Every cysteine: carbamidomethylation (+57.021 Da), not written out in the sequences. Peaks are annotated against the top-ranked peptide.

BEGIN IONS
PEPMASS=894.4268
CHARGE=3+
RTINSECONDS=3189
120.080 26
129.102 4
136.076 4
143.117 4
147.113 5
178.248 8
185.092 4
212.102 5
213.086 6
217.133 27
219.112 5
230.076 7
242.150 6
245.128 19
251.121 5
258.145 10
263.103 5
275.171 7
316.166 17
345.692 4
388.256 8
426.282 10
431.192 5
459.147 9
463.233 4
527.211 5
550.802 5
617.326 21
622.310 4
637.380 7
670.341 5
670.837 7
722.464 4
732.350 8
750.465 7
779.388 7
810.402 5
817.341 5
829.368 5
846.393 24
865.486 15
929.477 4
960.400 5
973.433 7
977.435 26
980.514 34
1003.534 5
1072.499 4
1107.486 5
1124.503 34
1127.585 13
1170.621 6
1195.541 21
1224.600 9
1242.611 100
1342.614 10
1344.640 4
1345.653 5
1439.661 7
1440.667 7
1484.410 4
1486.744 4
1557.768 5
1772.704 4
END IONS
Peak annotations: 120.08 (immonium F), 129.10 (y1-H2O), 143.12 (a2), 147.11 (y1), 185.09 (int(DP-CO)), 212.10 (int(PN)), 213.09 (int(DP)), 217.13 (int(PF-CO)), 219.11 (int(FA)), 230.08 (int(ND)), 242.15 (int(IQ)), 245.13 (int(PF)), 258.15 (y2-NH3), 263.10 (int(DF)), 275.17 (y2), 316.17 (int(PFA)), 388.26 (y3), 426.28 (b4), 431.19 (int(DPFA)), 463.23 (int(PFAF)), 617.33 (y6), 637.38 (b6), 670.34 (b12^2), 670.84 (b12^2 13C), 722.46 (a7), 732.35 (y7), 750.47 (b7), 779.39 (b14^2), 829.37 (y8-NH3), 846.39 (y8), 865.49 (b8), 960.40 (y9-NH3), 977.44 (y9), 980.51 (b9), 1107.49 (y10-NH3), 1124.50 (y10), 1127.59 (b10), 1195.54 (y11), 1224.60 (b11-H2O), 1242.61 (b11), 1342.61 (y12), 1439.66 (y13), 1440.67 (y13 13C), 1486.74 (b13), 1557.77 (b14)
Best candidate: GLVRPNIDDFDPFAFMNDGGDIQK
Estimated confidence: near certain, 99%
Mods: none | Chemical formula: C119H177N31O38S | Theoretical neutral mass: 2680.2592 Da | Bonds covered: 17 of 23 | Measured neutral mass: 2680.259 Da | Cleavage: one end was not made by the enzyme | Stretches of unproven order: G1-R4, P5-N6, G19-D21

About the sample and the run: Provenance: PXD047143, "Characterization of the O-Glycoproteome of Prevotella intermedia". The material is from Prevotella intermedia ATCC 25611 = DSM 20706. Experimental condition: strain: ATCC 25611. Peptides were generated by digestion with trypsin. MS instrument: Orbitrap Fusion Lumos.